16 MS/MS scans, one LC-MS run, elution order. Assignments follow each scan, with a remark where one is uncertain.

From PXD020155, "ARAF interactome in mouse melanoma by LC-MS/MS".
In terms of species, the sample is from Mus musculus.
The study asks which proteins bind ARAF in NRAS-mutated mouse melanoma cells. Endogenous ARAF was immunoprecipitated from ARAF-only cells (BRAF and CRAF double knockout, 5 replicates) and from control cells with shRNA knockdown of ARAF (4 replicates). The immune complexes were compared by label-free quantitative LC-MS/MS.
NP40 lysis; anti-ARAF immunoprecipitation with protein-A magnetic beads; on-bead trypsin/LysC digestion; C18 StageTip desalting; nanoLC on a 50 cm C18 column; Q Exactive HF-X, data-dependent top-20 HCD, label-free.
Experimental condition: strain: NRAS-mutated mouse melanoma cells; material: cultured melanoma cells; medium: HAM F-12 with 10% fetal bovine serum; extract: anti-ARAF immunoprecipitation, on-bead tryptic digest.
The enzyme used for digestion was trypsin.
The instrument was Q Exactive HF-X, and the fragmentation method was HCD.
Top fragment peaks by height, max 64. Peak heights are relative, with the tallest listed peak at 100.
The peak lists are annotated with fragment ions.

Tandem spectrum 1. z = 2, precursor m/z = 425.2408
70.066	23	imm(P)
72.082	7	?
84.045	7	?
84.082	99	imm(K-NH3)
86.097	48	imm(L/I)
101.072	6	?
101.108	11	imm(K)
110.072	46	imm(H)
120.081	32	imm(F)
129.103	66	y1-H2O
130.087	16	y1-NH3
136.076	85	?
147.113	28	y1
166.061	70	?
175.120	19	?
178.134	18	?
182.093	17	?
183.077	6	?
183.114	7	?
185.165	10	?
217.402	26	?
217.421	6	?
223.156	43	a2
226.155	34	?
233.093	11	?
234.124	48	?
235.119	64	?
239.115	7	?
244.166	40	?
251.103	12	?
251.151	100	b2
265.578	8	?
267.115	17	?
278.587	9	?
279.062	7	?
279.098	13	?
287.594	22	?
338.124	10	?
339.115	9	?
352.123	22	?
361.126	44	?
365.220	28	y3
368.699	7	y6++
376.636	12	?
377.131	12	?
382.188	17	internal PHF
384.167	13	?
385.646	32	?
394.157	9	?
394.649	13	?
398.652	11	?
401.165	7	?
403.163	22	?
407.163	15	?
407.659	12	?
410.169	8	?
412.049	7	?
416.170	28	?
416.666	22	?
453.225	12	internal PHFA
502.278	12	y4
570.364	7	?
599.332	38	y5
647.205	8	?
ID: LHPHFAK
Confidence in the match: 0.85
Not ruled out: something unlisted 0.15
Mods: none | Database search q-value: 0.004 | Organism: Mus musculus

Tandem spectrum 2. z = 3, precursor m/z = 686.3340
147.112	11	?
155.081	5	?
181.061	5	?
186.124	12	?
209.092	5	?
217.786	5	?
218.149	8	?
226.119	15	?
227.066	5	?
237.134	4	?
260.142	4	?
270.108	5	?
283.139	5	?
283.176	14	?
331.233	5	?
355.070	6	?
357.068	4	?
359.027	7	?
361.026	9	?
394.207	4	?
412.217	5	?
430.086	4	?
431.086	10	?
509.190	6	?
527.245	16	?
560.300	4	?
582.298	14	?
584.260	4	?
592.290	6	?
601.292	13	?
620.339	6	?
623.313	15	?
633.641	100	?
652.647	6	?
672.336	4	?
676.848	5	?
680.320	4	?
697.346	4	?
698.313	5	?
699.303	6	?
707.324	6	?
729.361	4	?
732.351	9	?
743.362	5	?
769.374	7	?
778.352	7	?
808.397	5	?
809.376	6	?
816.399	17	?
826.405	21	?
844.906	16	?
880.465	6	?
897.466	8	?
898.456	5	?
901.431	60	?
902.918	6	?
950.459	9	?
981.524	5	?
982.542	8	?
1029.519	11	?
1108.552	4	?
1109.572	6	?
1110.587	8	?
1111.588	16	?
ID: no confident match

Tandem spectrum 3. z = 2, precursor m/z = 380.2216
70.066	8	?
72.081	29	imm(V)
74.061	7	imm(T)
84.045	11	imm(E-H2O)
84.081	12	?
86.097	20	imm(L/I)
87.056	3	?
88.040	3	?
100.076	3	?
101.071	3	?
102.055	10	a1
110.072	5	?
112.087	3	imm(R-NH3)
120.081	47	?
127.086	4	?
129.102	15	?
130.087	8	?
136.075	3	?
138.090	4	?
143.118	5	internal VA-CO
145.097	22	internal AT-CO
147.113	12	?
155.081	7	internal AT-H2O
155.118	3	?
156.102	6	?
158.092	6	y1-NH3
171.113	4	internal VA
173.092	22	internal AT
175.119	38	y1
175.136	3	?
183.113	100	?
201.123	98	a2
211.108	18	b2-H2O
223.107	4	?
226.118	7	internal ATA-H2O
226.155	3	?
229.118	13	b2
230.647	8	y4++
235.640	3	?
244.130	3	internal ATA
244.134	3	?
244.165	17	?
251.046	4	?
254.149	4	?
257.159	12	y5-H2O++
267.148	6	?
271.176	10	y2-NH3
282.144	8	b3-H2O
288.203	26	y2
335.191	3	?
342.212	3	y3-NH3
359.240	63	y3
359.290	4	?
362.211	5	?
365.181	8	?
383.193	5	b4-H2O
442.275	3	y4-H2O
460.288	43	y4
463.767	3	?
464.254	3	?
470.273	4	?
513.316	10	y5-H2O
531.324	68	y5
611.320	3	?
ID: EVATAIR
Confidence in the match: 0.85
Not ruled out: something unlisted 0.15
Mods: none | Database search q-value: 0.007

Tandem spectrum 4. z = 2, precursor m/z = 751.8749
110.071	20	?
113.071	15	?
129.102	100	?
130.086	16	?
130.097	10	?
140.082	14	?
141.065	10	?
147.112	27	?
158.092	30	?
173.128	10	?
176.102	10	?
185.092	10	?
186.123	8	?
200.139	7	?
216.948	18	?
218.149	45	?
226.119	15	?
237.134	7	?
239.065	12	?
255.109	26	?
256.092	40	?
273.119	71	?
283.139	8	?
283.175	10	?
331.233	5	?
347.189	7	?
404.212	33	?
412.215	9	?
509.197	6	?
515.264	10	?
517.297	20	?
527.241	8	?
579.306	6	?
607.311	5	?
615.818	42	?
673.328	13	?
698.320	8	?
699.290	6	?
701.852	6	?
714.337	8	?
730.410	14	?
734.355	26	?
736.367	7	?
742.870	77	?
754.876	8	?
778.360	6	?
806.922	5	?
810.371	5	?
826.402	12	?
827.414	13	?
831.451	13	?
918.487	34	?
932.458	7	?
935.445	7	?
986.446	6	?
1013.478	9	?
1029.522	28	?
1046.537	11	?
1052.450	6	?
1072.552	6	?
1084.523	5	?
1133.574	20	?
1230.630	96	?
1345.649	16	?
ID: unknown

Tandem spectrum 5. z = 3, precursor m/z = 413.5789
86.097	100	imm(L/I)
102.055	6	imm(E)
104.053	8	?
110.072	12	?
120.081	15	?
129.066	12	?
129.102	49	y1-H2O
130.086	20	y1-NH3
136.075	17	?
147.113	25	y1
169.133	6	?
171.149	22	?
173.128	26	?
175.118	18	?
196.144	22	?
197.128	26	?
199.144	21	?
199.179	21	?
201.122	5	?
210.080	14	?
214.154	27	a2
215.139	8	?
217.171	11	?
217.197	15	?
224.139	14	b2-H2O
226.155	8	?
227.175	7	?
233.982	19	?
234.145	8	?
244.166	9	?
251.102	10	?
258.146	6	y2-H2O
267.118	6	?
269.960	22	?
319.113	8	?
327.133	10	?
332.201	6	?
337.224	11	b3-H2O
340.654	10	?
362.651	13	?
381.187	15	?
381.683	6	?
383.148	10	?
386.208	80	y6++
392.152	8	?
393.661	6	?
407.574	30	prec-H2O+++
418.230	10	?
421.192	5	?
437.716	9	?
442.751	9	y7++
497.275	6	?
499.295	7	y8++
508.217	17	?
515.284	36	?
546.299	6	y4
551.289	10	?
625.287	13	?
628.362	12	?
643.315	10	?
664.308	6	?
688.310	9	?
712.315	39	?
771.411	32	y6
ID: QIIIPQRNEK
Confidence in the match: 0.95
Not ruled out: -
Mods: none | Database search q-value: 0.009 | Organism: Mus musculus

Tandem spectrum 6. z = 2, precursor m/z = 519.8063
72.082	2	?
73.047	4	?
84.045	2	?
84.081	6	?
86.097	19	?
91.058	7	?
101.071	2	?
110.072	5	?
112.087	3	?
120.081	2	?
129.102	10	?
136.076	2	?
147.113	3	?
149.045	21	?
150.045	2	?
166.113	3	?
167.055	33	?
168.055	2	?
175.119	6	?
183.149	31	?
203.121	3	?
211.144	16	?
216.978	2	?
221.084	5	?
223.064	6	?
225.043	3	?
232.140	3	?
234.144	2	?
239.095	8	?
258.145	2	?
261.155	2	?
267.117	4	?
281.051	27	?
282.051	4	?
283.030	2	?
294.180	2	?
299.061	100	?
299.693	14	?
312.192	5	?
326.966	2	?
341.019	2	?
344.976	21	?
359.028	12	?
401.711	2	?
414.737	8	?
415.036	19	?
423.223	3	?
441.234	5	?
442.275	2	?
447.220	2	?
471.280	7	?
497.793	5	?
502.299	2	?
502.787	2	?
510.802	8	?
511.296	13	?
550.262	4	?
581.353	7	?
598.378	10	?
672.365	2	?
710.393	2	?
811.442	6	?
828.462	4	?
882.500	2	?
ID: none found

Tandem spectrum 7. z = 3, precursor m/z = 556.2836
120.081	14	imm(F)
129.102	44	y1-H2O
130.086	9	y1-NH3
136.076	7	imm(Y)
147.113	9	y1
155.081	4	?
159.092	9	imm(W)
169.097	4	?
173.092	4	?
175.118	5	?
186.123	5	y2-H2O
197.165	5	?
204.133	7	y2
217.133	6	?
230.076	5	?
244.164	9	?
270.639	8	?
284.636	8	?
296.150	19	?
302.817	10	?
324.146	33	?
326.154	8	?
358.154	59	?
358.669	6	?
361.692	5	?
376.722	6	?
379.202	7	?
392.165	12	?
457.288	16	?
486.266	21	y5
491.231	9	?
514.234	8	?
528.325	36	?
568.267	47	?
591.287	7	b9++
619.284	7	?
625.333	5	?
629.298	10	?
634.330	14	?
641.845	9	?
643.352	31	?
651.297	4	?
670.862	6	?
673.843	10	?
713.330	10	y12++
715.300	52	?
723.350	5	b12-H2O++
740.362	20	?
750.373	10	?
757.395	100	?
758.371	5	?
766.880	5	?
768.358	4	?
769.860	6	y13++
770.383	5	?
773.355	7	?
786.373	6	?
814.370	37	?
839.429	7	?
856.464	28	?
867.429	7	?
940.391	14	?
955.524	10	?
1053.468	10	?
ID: KLWGDRYFDPANGK
Confidence in the match: 0.70
Not ruled out: something unlisted 0.30
Probably co-isolated: HWPFM[Oxidation]VVNDAGRPK, charge 3, m/z 557.28; its peaks: 244.164 = y2, 324.146 = b2, 457.288 = y4, 528.325 = y5, 568.267 = b4, 643.352 = y6, 715.300 = b5, 757.395 = y7, 814.370 = b6, 856.464 = y8, 955.524 = y9

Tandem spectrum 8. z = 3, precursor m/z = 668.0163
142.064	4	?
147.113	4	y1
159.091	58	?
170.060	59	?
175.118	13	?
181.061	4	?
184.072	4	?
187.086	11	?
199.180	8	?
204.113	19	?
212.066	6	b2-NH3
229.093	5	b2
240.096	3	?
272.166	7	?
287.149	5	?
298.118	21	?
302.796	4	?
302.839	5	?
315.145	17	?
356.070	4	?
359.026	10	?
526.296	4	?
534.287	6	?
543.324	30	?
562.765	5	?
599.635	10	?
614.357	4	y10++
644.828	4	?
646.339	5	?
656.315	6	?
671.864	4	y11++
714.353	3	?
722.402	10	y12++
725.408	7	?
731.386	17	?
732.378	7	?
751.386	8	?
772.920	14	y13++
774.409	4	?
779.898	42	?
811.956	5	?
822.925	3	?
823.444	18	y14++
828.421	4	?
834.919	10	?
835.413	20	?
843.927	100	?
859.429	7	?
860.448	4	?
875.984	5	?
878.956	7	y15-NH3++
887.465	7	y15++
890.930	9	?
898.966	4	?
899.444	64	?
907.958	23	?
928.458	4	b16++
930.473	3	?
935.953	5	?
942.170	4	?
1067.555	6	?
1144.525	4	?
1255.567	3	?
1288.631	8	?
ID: NNQTTTDNLRQTLNQLK
Confidence in the match: 0.90
Not ruled out: -
Mods: none | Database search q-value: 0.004 | Organism: Mus musculus

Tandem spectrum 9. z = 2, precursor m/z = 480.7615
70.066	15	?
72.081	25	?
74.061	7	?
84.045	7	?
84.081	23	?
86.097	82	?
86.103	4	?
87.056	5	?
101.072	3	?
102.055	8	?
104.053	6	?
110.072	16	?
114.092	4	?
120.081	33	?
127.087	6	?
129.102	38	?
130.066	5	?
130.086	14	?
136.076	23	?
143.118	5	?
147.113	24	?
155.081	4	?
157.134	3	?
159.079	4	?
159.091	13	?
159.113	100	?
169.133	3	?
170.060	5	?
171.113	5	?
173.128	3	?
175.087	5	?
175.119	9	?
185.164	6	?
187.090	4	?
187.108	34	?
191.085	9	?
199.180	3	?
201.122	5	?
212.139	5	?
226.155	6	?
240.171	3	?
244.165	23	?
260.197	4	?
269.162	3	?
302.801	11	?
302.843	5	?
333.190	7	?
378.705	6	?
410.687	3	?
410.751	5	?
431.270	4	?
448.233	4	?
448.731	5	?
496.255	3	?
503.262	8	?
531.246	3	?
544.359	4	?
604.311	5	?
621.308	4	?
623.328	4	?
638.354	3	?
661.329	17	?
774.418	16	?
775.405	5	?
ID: not identified

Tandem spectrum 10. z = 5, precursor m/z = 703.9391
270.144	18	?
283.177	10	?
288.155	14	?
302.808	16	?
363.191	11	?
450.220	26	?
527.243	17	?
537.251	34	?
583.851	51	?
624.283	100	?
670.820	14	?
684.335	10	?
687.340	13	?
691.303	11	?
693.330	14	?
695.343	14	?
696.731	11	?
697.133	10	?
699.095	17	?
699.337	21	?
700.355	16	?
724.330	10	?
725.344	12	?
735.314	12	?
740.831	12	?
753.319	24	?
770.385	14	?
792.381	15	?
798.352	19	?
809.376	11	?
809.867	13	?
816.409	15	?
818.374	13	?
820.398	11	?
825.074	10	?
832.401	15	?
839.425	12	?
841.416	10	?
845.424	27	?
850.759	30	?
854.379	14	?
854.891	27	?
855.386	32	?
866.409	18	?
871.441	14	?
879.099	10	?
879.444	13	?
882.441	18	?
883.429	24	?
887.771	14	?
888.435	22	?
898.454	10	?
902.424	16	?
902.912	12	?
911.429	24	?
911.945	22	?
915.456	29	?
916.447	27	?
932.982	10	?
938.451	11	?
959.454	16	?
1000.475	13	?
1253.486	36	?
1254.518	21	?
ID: no reliable match

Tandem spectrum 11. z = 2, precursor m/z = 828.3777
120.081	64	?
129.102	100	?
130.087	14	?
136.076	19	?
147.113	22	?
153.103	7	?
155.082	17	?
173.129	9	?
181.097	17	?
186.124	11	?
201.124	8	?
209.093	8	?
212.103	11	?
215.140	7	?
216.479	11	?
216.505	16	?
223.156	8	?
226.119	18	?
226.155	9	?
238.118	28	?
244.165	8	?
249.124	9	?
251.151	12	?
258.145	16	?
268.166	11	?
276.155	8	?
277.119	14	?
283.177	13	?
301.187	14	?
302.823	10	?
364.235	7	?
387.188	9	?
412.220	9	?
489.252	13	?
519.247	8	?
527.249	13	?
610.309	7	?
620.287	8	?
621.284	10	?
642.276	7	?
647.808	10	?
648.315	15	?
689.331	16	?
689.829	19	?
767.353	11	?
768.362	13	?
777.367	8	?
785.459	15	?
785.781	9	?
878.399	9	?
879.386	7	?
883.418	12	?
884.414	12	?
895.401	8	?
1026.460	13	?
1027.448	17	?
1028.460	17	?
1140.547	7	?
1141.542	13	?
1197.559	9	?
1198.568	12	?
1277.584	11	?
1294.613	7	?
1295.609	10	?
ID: no confident match

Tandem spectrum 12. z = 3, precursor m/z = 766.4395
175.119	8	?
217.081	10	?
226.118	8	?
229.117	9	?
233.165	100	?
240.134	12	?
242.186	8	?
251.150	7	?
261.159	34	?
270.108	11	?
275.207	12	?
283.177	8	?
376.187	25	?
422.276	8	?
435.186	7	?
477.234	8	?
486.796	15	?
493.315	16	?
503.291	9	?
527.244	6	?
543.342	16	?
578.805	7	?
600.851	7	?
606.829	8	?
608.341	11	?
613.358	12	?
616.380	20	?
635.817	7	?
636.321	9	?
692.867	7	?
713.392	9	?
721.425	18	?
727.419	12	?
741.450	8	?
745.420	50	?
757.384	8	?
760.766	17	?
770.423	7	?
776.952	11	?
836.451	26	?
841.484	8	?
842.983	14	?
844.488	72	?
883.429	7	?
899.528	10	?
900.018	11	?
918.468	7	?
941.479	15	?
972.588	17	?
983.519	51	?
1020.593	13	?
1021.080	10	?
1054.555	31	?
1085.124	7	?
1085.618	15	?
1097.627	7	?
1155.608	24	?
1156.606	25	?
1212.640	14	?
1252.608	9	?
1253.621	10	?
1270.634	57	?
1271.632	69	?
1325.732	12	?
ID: no peptide assigned
Part of the spectrum fits: FLDTAFDLDAFKK, charge 2, m/z 765.90; its peaks: 261.159 = b2, 275.207 = y2, 376.187 = b3, 422.276 = y3, 477.234 = b4, 493.315 = y4, 608.341 = y5, 721.425 = y6, 836.451 = y7, 983.519 = y8, 1054.555 = y9, 1155.608 = y10, 1270.634 = y11

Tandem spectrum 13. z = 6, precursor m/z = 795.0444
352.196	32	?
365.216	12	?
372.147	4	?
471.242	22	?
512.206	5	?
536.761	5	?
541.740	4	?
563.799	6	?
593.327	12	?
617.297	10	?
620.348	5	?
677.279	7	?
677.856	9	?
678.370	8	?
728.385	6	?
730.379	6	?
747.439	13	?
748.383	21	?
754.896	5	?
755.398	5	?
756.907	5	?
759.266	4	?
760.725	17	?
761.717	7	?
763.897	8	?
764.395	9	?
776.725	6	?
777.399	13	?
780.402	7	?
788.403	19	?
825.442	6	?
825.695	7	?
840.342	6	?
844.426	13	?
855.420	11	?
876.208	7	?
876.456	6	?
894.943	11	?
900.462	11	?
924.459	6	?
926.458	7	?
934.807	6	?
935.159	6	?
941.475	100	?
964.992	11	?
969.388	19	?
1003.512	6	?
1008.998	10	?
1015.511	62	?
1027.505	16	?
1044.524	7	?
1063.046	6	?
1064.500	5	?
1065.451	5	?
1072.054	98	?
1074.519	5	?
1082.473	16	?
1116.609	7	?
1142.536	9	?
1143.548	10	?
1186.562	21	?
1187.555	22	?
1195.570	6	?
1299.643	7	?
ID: unidentified
Part of the spectrum fits: THLTELQRFLDTAFDLDAFK, charge 3, m/z 794.41; its peaks: 352.196 = b3, 365.216 = y3, 593.327 = y5, 855.420 = y7, 926.458 = y8, 1027.505 = y9, 1142.536 = y10

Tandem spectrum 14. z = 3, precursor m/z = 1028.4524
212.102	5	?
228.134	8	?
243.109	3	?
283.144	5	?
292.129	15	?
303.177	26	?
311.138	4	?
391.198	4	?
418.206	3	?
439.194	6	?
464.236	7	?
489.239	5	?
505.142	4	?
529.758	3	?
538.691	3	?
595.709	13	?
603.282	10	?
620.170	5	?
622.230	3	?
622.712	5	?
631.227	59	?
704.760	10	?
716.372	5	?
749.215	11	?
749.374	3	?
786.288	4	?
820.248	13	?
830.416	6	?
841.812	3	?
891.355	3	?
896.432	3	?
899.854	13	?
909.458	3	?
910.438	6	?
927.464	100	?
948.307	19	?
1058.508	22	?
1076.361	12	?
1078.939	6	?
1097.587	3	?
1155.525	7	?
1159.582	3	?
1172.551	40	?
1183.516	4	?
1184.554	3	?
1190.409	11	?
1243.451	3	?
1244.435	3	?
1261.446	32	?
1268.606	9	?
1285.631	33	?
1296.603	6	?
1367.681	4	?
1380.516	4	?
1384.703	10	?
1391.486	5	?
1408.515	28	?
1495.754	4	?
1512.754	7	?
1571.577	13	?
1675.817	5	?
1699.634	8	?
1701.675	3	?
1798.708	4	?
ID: none found

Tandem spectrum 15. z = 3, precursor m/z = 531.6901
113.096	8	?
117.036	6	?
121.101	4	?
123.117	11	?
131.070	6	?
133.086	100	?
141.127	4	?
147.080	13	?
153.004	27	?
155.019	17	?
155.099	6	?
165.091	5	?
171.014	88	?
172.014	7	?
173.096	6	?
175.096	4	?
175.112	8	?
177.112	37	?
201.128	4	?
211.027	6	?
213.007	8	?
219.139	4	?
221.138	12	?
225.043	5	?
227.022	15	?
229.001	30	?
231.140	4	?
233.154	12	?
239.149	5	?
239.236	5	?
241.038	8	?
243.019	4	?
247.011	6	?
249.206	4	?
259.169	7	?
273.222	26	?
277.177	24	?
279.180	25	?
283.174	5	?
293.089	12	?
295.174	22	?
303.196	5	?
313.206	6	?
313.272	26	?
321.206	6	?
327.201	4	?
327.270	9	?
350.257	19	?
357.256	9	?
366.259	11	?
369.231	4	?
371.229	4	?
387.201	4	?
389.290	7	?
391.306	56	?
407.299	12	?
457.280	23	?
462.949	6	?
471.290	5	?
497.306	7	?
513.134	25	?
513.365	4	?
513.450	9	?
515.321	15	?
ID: unassigned

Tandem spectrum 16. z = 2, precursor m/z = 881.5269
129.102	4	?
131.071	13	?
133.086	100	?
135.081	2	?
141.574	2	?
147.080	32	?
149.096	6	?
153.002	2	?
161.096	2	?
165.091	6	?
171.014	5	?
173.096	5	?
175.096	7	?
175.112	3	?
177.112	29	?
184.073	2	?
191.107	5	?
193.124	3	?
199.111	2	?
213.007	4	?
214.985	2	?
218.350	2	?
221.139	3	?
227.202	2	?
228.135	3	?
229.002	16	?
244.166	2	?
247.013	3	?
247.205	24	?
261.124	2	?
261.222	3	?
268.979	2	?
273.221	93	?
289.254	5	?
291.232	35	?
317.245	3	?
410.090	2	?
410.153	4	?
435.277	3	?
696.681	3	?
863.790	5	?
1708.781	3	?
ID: not identified